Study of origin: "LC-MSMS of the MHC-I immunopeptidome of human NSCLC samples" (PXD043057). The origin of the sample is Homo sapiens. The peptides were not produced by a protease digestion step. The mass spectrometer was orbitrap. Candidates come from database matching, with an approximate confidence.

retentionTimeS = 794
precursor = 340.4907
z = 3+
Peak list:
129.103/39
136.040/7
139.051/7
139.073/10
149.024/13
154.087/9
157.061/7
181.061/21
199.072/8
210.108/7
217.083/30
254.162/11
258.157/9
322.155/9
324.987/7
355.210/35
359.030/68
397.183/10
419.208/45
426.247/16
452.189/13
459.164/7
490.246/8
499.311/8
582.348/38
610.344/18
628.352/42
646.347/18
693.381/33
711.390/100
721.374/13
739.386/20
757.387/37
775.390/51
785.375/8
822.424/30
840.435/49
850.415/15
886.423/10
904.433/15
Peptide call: DEERAPRM(ox)
ID confidence: 99%
Also possible: none found
Mods: oxidation on M8
Theoretical neutral mass: 1018.4502 Da
Share of listed intensity explained: 53%
Order taken from the database: R7-M8
Annotated peaks:
| m/z | ion |
|---|---|
| 322.155 | y2 |
| 419.208 | y3 |
| 210.108 | y3++ |
| 490.246 | y4 |
| 646.347 | y5 |
| 775.390 | y6 |
| 904.433 | y7 |
| 258.157 | y2-CH4SO |
| 355.210 | y3-CH4SO |
| 426.247 | y4-CH4SO |
| 582.348 | y5-CH4SO |
| 711.390 | y6-CH4SO |
| 757.387 | y6-H2O |
| 840.435 | y7-CH4SO |
| 886.423 | y7-H2O |
| 217.083 | a2 |